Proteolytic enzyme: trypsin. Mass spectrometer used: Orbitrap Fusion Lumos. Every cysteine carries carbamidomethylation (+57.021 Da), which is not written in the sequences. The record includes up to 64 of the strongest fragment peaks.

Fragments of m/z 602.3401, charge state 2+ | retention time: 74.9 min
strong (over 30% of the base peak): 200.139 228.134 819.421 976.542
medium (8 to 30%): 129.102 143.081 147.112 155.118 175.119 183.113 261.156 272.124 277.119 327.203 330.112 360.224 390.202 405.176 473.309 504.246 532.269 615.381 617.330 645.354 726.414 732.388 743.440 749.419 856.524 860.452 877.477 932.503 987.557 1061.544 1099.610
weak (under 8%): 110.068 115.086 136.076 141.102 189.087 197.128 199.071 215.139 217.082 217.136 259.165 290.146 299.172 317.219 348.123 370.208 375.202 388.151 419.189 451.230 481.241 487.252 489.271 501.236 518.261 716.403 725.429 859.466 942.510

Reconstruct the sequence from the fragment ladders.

Since the precursor at m/z 602.3401 has charge 2+, its neutral mass is 1202.666 Da.

y ladder, read from the C-terminal end, beginning with water plus a proton (19.018):
y1 147.112: +128.094 = K
y2 261.156: +114.044 = N
y3 360.224: +99.068 = V
y4 473.309: +113.085 = L/I
y6 749.419: +276.110 = a gap (could be E + F, in either order)
y7 877.477: +128.058 = Q
y8 976.542: +99.065 = V
Last y -> MH+ (whole peptide): 227.13 = a gap (could be A + R, or L/I + N, or Q + V, in either order)

The b ladder begins at 1.007 (a proton) and is read from the N-terminus:
b2 228.134: +227.127 = a gap (could be A + R, or L/I + N, or Q + V, in either order)
b3 327.203: +99.069 = V

Putting the steps together: <227.127>VQ<276.110>LVNK. This is not a full sequence. L = Leu or Ile.

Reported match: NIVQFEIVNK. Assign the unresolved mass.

227.127: NI, 227.127 by calculation
276.110: FE, 276.111 by calculation
Peptide mass: 1202.666 Da (calculated).

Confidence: very high
Peak labels: a2 at 200.139, b2 at 228.134, y8 at 976.542, y6 at 749.419, y6-NH3 at 732.388, y7 at 877.477, y7-NH3 at 860.452, y2 at 261.156, y3 at 360.224, int. VQFE at 504.246, int. QFE at 405.176, b3 at 327.203, int. FEI at 390.202, y1-H2O at 129.102, y4 at 473.309, y1 at 147.112, int. FE at 277.119, int. QFEI at 518.261, y7-H2O at 859.466, int. FEIV at 489.271, int. VQF at 375.202
Likely interfering peptide: AAEISSILEDR (2+, m/z 602.31): b2 at 143.081, y1 at 175.119, b3 at 272.124, y2 at 290.146, y3 at 419.189, y4 at 532.269, y5 at 645.354, y7 at 819.421, y8 at 932.503, y9 at 1061.544